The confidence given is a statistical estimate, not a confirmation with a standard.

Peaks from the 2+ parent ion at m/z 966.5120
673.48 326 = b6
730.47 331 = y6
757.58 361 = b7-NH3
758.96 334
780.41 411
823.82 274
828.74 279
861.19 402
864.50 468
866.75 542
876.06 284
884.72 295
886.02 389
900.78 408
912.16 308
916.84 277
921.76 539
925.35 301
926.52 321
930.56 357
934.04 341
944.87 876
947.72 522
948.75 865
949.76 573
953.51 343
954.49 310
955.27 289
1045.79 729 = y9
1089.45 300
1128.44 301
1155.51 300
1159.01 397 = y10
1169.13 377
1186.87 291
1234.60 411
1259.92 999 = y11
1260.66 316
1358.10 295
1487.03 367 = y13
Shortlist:
  M[Oxidation]NIANITLSDILNLQDK: 90%
Mods: oxidation on M1
Theoretical neutral mass: 1931.0034 Da
Matched intensity: 21%
Bonds covered: 5 of 16
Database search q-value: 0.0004
Measured neutral mass: 1931.009 Da

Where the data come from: The sample material stems from Selaginella moellendorffii. Experimental condition: run type: fraction series; material: green tissue; extract: native protein extract, size exclusion chromatography; fraction: SEC fraction 30. Cleavage enzyme: trypsin. Run on Orbitrap Fusion Lumos. Fragment m/z values are accurate only to about 0.5.